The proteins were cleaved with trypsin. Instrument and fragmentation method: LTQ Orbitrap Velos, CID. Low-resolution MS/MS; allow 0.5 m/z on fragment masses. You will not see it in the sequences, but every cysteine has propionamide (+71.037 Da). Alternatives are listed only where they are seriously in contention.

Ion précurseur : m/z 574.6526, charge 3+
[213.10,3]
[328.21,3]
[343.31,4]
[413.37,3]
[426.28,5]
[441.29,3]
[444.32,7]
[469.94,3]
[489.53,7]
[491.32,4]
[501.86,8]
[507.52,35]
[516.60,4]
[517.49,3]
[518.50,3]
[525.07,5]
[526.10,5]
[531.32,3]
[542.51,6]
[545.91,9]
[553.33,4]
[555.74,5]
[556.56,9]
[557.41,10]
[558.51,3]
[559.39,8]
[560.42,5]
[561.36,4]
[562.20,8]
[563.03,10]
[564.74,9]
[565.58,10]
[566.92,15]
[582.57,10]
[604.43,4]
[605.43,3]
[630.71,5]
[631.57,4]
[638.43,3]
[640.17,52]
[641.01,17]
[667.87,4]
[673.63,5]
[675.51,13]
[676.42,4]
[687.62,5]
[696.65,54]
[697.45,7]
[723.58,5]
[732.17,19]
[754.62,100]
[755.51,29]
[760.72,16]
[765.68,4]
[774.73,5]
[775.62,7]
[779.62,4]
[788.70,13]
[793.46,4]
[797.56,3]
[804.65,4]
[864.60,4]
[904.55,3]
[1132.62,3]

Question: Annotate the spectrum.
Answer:
- y10++, 582.57
- y11++ +D, 640.17
- y12++ +I, 696.65
- y13++ +K, 760.72
- y13+++, 507.52
- y14+++ +D, 545.91
- b5, 559.39
- b12++, 675.51
- b13++ +L, 732.17
- b14++ +L, 788.70
- b4-H2O, 426.28

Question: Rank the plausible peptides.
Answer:
- SDKIDLYSDRGVLLK, very likely, 85%
- SDKIDIYSDRGVLLK, long shot, 10%
The sequence fits with Ile and with Leu.

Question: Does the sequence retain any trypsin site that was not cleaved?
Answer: Uncut after K3 and R10; total 2.

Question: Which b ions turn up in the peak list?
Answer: b5, b12, b13 and b14.